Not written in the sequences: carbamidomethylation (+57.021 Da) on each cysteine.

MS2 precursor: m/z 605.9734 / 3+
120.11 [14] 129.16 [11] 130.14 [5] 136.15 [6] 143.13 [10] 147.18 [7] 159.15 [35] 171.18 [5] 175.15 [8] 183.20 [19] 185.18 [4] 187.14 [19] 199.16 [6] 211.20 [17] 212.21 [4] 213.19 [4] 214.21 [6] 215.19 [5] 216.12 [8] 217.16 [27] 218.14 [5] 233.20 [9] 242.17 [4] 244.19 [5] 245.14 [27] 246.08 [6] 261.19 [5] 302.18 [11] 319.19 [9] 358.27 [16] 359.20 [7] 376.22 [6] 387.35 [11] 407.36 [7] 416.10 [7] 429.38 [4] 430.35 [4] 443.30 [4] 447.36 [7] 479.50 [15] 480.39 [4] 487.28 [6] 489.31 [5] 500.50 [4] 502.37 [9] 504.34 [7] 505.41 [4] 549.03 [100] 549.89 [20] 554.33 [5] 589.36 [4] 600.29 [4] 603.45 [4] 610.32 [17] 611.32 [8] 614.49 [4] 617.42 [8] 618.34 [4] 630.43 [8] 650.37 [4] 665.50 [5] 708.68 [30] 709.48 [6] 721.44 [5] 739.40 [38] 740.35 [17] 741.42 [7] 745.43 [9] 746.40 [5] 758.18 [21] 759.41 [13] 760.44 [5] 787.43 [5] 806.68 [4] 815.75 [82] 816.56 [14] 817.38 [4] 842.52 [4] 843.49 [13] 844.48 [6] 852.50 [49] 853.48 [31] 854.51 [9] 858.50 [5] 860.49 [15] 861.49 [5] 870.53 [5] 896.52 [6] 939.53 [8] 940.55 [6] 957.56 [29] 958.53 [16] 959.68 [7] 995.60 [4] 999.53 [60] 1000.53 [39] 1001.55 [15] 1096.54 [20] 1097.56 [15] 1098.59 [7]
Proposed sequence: SVDVSTLRDPEDDLVR
Certainty: secure
Not ruled out: none found
Formula: C75H126N22O30
Mass error: -1.5 ppm
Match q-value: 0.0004
Protein: Cytochrome b-c1 complex subunit Rieske, mitochondrial (A0A913X283)
Position in protein: 186-201
Organism: Exaiptasia diaphana
Assignments: 159.15 is a2 | 175.15 is y1 | 187.14 is b2 | 302.18 is b3 | 387.35 is y3 | 487.28 is b9^2 | 502.37 is y4 | 589.36 is b6 | 614.49 is y10^2 | 617.42 is y5 | 708.68 is y12^2 | 758.18 is y13^2 | 815.75 is y14^2 | 843.49 is y7 | 844.48 is y7 13C | 858.50 is b8 | 1096.54 is y9-H2O | 1097.56 is y9-H2O 13C

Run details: The sample was sourced from Exaiptasia diaphana. Conditions of this sample: material: host tissue fraction (symbionts removed). Digestion protease: trypsin. The instrument in this experiment was Orbitrap Fusion Lumos; ions were fragmented by HCD. Fragment masses are of low resolution, good to about 0.5 m/z.